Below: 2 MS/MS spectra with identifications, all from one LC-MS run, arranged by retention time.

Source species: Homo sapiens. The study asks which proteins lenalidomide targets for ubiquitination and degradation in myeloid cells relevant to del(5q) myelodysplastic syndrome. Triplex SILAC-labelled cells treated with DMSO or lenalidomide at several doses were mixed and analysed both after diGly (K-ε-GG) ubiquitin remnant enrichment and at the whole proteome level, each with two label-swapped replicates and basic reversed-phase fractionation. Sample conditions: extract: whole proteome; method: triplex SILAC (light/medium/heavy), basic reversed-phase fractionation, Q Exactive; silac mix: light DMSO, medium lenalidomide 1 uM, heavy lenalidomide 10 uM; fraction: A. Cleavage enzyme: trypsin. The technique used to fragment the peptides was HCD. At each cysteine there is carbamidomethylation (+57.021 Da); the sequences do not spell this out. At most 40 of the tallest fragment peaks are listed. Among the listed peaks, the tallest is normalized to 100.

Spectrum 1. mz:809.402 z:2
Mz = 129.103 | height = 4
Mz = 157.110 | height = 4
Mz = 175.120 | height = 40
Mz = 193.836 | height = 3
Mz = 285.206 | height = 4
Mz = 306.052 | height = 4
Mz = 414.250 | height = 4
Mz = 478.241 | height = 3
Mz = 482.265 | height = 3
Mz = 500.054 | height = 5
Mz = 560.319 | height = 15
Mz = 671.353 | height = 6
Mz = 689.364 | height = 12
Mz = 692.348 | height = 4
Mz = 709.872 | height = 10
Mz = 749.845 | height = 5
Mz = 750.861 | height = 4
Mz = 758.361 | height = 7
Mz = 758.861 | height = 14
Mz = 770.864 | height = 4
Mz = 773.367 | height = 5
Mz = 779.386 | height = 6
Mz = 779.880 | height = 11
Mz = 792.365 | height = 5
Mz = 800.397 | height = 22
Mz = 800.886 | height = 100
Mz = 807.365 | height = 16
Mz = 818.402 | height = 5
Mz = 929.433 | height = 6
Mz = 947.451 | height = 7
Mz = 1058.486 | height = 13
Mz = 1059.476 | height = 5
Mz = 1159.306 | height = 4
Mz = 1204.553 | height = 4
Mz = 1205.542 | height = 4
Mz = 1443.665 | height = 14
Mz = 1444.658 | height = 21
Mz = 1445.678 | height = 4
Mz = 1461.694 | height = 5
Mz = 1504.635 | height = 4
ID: RKEQEEEEQKER
Match confidence: confident
Other possibilities: none found
Modifications: none | Source protein: Apoptotic chromatin condensation inducer in the nucleus (ACIN1, Q9UKV3) | Organism: Homo sapiens
Fragment assignments:
Mz = 129.103 | height = 4 | ann = none
Mz = 157.110 | height = 4 | ann = y1-H2O+
Mz = 175.120 | height = 40 | ann = y1+
Mz = 193.836 | height = 3 | ann = none
Mz = 285.206 | height = 4 | ann = b2+
Mz = 306.052 | height = 4 | ann = none
Mz = 414.250 | height = 4 | ann = b3+
Mz = 478.241 | height = 3 | ann = none
Mz = 482.265 | height = 3 | ann = none
Mz = 500.054 | height = 5 | ann = none
Mz = 560.319 | height = 15 | ann = y4+
Mz = 671.353 | height = 6 | ann = b5+
Mz = 689.364 | height = 12 | ann = y5+
Mz = 692.348 | height = 4 | ann = none
Mz = 709.872 | height = 10 | ann = none
Mz = 749.845 | height = 5 | ann = none
Mz = 750.861 | height = 4 | ann = none
Mz = 758.361 | height = 7 | ann = none
Mz = 758.861 | height = 14 | ann = none
Mz = 770.864 | height = 4 | ann = none
Mz = 773.367 | height = 5 | ann = none
Mz = 779.386 | height = 6 | ann = none
Mz = 779.880 | height = 11 | ann = none
Mz = 792.365 | height = 5 | ann = none
Mz = 800.397 | height = 22 | ann = b6+
Mz = 800.886 | height = 100 | ann = precursor-NH3++
Mz = 807.365 | height = 16 | ann = none
Mz = 818.402 | height = 5 | ann = y6+
Mz = 929.433 | height = 6 | ann = b7+
Mz = 947.451 | height = 7 | ann = y7+
Mz = 1058.486 | height = 13 | ann = b8+
Mz = 1059.476 | height = 5 | ann = y8-NH3+
Mz = 1159.306 | height = 4 | ann = none
Mz = 1204.553 | height = 4 | ann = y9+
Mz = 1205.542 | height = 4 | ann = none
Mz = 1443.665 | height = 14 | ann = none
Mz = 1444.658 | height = 21 | ann = y11-NH3+
Mz = 1445.678 | height = 4 | ann = none
Mz = 1461.694 | height = 5 | ann = y11+
Mz = 1504.635 | height = 4 | ann = none

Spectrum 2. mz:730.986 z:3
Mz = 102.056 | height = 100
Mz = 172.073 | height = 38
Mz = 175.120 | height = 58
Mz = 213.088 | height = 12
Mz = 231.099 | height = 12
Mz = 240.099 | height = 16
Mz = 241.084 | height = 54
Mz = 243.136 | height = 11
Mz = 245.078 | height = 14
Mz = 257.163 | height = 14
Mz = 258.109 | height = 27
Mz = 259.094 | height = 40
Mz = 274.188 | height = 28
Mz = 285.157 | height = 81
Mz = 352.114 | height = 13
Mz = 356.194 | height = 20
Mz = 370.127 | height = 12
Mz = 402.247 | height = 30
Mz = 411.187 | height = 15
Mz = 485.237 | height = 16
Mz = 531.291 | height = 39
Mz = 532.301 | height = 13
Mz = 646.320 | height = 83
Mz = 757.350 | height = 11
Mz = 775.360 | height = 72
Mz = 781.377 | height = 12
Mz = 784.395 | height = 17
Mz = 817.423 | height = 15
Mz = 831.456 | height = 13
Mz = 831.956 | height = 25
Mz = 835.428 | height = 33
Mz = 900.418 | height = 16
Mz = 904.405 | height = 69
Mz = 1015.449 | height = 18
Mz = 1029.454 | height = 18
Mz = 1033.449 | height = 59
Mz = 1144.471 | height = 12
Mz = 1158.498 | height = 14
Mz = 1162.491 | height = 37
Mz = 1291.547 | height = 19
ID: NGLAEGTEQEEEEEDEQVR
Match confidence: confident
Other possibilities: none found
Modifications: none | Source protein: N-alpha-acetyltransferase 30 (NAA30, Q147X3) | Organism: Homo sapiens
Fragment assignments:
Mz = 102.056 | height = 100 | ann = Imm-E
Mz = 172.073 | height = 38 | ann = b2+
Mz = 175.120 | height = 58 | ann = y1+
Mz = 213.088 | height = 12 | ann = internal TE-H2O
Mz = 231.099 | height = 12 | ann = internal TE
Mz = 240.099 | height = 16 | ann = internal EQ-H2O
Mz = 241.084 | height = 54 | ann = internal EE-H2O
Mz = 243.136 | height = 11 | ann = none
Mz = 245.078 | height = 14 | ann = internal ED
Mz = 257.163 | height = 14 | ann = a3+
Mz = 258.109 | height = 27 | ann = internal EQ
Mz = 259.094 | height = 40 | ann = internal EE
Mz = 274.188 | height = 28 | ann = y2+
Mz = 285.157 | height = 81 | ann = b3+
Mz = 352.114 | height = 13 | ann = none
Mz = 356.194 | height = 20 | ann = b4+
Mz = 370.127 | height = 12 | ann = none
Mz = 402.247 | height = 30 | ann = y3+
Mz = 411.187 | height = 15 | ann = none
Mz = 485.237 | height = 16 | ann = b5+
Mz = 531.291 | height = 39 | ann = y4+
Mz = 532.301 | height = 13 | ann = none
Mz = 646.320 | height = 83 | ann = y5+
Mz = 757.350 | height = 11 | ann = y6-H2O+
Mz = 775.360 | height = 72 | ann = y6+
Mz = 781.377 | height = 12 | ann = none
Mz = 784.395 | height = 17 | ann = none
Mz = 817.423 | height = 15 | ann = none
Mz = 831.456 | height = 13 | ann = none
Mz = 831.956 | height = 25 | ann = none
Mz = 835.428 | height = 33 | ann = none
Mz = 900.418 | height = 16 | ann = b9+
Mz = 904.405 | height = 69 | ann = y7+
Mz = 1015.449 | height = 18 | ann = none
Mz = 1029.454 | height = 18 | ann = b10+
Mz = 1033.449 | height = 59 | ann = y8+
Mz = 1144.471 | height = 12 | ann = y9-H2O+
Mz = 1158.498 | height = 14 | ann = b11+
Mz = 1162.491 | height = 37 | ann = y9+
Mz = 1291.547 | height = 19 | ann = y10+